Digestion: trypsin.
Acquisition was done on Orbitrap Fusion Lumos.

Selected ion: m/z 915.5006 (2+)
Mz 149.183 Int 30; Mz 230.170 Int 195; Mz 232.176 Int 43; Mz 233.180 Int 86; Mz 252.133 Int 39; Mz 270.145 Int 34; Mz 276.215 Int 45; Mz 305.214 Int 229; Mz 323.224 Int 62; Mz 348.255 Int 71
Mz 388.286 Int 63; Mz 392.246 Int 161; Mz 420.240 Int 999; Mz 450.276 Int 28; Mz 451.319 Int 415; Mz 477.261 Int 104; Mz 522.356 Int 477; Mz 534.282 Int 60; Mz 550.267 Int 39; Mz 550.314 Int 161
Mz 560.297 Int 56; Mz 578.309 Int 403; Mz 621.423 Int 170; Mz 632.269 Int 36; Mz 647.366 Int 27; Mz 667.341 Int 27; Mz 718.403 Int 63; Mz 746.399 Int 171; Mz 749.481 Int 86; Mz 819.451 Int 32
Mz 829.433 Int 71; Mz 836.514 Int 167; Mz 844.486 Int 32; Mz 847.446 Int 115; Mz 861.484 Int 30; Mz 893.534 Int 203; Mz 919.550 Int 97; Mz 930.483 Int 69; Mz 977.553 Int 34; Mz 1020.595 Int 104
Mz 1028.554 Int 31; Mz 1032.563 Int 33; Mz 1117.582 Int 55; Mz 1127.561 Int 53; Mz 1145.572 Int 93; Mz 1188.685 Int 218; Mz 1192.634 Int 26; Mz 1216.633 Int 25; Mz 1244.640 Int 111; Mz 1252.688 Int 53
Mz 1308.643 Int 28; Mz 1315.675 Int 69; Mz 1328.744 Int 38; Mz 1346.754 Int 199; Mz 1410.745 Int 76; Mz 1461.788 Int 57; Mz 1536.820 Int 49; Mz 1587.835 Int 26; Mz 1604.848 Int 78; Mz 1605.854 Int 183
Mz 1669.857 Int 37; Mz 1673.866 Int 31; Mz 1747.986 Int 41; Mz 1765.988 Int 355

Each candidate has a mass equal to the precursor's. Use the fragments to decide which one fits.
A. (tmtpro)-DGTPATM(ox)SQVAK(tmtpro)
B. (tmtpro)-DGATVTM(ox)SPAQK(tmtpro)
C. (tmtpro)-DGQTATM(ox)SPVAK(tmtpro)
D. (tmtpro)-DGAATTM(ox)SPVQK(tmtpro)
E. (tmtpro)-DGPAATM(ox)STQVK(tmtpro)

(tmtpro)-DGTPATM(ox)SQVAK(tmtpro), choice A. Count the b and y ions that match: 13 for A, 4 for B, 7 for C, 4 for D and 4 for E.

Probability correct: 99%
Assignments:
252.133: int(TPA-H2O)
270.145: int(TPA)
305.214: tag ion
392.246: a1
420.240: b1
451.319: y1
477.261: b2
522.356: y2
550.314: a3
560.297: b3-H2O
578.309: b3
621.423: y3
632.269: int(PATM(ox)SQ)
718.403: a5
746.399: b5
749.481: y4
819.451: a6
829.433: b6-H2O
836.514: y5
847.446: b6
919.550: y6-CH4SO
930.483: b7-CH4SO
1020.595: y7-CH4SO
1145.572: b9-CH4SO
1188.685: y9-CH4SO
1244.640: b10-CH4SO
1252.688: y9
1308.643: b10
1315.675: b11-CH4SO
1346.754: y11-CH4SO
1410.745: y11